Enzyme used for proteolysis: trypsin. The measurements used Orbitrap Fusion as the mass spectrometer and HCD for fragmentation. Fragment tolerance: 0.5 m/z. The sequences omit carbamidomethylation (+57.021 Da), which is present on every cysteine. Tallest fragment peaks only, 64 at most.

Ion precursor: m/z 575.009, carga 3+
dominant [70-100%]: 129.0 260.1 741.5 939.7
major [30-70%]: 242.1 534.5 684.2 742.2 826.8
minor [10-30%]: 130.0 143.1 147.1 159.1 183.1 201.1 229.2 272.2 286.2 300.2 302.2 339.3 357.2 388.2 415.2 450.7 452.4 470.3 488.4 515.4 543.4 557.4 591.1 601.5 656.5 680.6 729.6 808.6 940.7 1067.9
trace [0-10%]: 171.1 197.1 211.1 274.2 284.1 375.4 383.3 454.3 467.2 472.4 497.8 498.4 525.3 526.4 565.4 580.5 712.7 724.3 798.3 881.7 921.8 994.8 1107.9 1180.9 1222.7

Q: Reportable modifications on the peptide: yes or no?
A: Negative.

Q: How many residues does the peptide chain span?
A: A total of 15 residues.

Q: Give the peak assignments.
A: 129.0 b2, 147.1 y1, 159.1 Imm-W, 242.1 b3, 260.1 y2, 339.3 b4-H2O, 357.2 b4 or y3-H2O, 375.4 y3, 470.3 y8++ or y4-H2O, 488.4 y4, 497.8 b9++, 525.3 b5-H2O or y9-H2O++, 534.5 y9++, 543.4 b5, 591.1 y10++, 601.5 y5, 656.5 b6, 684.2 y11++, 729.6 y6, 741.5 y12++, 798.3 y13++, 826.8 y14++, 939.7 y8, 940.7 y8 13C, 994.8 b9, 1067.9 y9, 1180.9 y10

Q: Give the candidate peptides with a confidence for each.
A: AGLDWLKPLQILDIK
Est. probability: 99%
Alternatives: nothing close